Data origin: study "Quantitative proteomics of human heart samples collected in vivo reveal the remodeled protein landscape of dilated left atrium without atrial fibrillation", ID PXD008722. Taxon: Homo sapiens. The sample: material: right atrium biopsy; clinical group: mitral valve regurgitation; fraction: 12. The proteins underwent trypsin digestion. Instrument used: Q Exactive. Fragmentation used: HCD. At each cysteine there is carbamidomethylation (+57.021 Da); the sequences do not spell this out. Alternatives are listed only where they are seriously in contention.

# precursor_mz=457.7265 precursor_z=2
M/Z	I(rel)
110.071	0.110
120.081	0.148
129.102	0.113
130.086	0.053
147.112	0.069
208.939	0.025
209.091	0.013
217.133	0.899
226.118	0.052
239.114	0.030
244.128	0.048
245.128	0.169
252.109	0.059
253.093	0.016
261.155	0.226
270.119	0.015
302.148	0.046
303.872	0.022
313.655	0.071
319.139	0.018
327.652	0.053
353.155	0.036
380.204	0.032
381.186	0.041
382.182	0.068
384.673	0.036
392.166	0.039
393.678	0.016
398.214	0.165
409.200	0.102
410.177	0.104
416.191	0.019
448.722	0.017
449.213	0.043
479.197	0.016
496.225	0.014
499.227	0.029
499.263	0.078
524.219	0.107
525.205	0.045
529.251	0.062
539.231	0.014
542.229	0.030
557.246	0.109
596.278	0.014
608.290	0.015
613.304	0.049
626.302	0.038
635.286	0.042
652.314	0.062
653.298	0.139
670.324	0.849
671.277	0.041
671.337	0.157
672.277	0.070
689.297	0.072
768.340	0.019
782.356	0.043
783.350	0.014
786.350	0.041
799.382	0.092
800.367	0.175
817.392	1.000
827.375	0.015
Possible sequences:
1. PFGNTHNK [0.99]
Molecular formula: C40H59N13O12; Cleavages seen: 7 of 7; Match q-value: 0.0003; Protein match: Creatine kinase M-type (CKM, P06732); Protein's organism: Homo sapiens; Order not fixed by the main ion series: none
Ion assignments: 110.071 (imm. H), 120.081 (imm. F), 129.102 (y1-H2O+), 130.086 (y1-NH3+), 147.112 (y1+), 217.133 (a2+), 239.114 (TH internal), 244.128 (y2-NH3+), 245.128 (b2+), 252.109 (HN internal), 261.155 (y2+), 302.148 (b3+), 319.139 (b6-NH3++), 327.652 (b6++), 353.155 (NTH internal), 380.204 (y3-H2O+), 381.186 (y3-NH3+), 384.673 (b7++), 398.214 (y3+), 409.200 (y7++), 410.177 (GNTH internal), 416.191 (b4+), 448.722 (p-H2O++), 449.213 (p-NH3++), 499.227 (b5-H2O+), 499.263 (y4+), 596.278 (y5-NH3+), 613.304 (y5+), 652.314 (y6-H2O+), 653.298 (y6-NH3+), 670.324 (y6+), 768.340 (b7+), 799.382 (y7-H2O+), 800.367 (y7-NH3+), 817.392 (y7+)